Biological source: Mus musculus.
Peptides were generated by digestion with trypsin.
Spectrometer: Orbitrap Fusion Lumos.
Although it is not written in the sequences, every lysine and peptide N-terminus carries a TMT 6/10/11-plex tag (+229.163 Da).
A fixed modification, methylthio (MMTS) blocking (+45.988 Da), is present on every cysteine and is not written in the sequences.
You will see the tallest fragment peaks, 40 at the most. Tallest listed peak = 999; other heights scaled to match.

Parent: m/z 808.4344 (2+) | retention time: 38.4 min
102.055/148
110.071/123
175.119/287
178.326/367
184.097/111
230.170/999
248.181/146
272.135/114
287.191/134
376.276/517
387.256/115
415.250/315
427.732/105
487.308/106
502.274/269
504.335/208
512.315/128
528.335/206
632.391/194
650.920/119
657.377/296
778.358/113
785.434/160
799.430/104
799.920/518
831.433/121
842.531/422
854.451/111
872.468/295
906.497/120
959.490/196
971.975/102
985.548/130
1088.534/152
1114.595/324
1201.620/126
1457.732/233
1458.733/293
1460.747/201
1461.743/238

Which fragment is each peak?
y1 (175.119), y4 (502.274), y7 (831.433), y8 (959.490), y9 (1088.534), y10 (1201.620), b1 (287.191), b2 (415.250), b3 (528.335), b4 (657.377), b5 (785.434), b6 (872.468), b7 (985.548), b8 (1114.595), y2-17 (272.135), b6-18 (854.451), a2 (387.256), prec-18(2+) (799.430), prec-17(2+) (799.920), imm E (102.055), whole tag (230.170)

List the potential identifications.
{"GQLEQSIEVNNR": "99%"}

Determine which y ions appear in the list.
y1, y4, y7, y8, y9 and y10.